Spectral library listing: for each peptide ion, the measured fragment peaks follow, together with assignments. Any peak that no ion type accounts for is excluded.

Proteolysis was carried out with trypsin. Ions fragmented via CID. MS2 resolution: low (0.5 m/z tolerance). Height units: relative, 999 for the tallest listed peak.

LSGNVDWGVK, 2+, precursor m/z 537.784
201.04 93 b2
303.27 59 y3
454.33 68 b5-NH3
471.38 82 b5 or y4-H2O
481.51 137 y9++
489.36 187 y4
490.35 66 y4 13C
529.06 999 precursor-H2O++
586.36 104 b6
604.35 320 y5
605.35 129 y5 13C
703.44 129 y6
704.44 65 y6 13C
755.44 194 b7-NH3
756.50 61 b7-NH3 13C
799.48 118 y7-H2O
874.51 521 y8
875.54 310 y8 13C
928.52 82 b9
961.52 182 y9
962.54 109 y9 13C
How sure: 99%

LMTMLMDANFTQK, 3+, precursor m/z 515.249
354.87 210 y6++
361.16 193 b6++
376.26 353 y3
412.18 337 y7++
454.36 181 b8++
477.65 731 y8++
523.42 297 y4
534.40 184 y9++
590.33 999 b5
635.47 175 b11++
637.38 667 y5
650.39 463 y11++
699.31 178 b12++
708.44 323 y6
721.50 542 b6
823.51 541 y7
836.49 423 b7
How sure: 99%